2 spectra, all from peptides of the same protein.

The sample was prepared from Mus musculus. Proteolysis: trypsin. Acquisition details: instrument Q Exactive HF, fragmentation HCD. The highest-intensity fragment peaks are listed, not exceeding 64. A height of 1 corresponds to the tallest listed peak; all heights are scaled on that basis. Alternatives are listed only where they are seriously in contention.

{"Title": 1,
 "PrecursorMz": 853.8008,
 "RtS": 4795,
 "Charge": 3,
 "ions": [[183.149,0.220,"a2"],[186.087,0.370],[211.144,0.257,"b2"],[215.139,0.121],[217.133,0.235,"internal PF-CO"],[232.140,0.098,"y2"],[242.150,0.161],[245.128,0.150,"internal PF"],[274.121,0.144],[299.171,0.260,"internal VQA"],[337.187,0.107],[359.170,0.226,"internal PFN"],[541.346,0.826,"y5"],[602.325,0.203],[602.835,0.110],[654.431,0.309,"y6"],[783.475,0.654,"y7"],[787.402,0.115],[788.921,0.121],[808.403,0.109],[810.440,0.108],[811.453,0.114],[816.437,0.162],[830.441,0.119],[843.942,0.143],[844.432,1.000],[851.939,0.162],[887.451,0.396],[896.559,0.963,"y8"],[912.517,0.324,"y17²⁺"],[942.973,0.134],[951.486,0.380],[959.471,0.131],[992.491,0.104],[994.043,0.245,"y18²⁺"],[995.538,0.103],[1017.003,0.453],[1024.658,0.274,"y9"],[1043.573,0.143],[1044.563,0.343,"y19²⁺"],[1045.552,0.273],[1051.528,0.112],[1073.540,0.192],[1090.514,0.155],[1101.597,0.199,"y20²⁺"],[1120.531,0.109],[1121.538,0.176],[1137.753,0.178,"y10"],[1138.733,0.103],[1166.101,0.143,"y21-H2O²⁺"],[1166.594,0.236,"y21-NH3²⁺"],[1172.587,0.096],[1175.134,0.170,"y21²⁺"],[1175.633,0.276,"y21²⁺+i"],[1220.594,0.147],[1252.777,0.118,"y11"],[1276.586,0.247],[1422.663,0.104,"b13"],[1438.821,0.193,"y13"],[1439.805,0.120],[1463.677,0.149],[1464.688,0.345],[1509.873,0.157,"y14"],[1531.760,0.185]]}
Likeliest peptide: LPFNTYSVQAGEDLKIEIPVIGR - near certain

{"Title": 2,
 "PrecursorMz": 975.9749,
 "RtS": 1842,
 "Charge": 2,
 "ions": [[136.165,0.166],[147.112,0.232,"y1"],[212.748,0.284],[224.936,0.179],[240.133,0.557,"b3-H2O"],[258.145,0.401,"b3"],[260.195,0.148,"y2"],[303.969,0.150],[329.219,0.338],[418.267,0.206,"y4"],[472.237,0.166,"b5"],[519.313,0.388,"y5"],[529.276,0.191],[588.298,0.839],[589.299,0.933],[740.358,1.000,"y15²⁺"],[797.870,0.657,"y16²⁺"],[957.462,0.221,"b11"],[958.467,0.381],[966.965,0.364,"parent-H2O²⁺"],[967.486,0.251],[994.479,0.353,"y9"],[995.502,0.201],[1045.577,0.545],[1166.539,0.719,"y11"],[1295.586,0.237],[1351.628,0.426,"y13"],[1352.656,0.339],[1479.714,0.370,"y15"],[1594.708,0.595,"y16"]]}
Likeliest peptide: VSAVN[Deamidated]GAGKGDSC[Carbamidomethyl]EVTGTIK - near certain

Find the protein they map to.
Titin (Ttn, A2ASS6).